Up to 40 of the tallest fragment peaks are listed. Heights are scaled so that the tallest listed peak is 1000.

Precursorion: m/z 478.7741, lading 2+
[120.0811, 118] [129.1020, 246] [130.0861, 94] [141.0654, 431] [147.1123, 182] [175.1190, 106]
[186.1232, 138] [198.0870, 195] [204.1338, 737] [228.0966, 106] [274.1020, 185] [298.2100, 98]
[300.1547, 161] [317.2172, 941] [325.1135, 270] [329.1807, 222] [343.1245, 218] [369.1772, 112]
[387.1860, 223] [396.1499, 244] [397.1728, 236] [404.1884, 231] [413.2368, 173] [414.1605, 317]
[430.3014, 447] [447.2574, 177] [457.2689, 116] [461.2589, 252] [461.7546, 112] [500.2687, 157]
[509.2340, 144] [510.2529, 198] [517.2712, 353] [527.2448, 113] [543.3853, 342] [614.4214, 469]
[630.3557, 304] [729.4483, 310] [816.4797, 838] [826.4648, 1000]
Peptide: [+43.0058]-PSDALILGK [0.99]
Share of listed intensity explained: 66%
Cleavages seen: 8 of 8
Organism: Homo sapiens
Observed mass: 955.534 Da
Order taken from the database: none
Ions assigned:
ion	m/z
y1 +K	147.1123
y2 +G	204.1338
y3 +L	317.2172
y4 +I	430.3014
y5 +L	543.3853
y6 +A	614.4214
y7 +D	729.4483
y8 +S	816.4797
b1 +[+43.0058]-P	141.0654
b2 +S	228.0966
b3 +D	343.1245
b4 +A	414.1605
b5 +L	527.2448
y1-H2O	129.1020
y1-NH3	130.0861
y2-H2O	186.1232
b3-H2O	325.1135
b4-H2O	396.1499
b5-H2O	509.2340
internal SDA	274.1020
internal ALI	298.2100
internal DAL	300.1547
internal SDAL	387.1860
internal DALI	413.2368

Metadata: Sample: Homo sapiens. Sample details: run type: fraction series; strain: HEK293; material: cells; fraction: 03. Proteolysis: trypsin. Tandem mass spectra were obtained by HCD.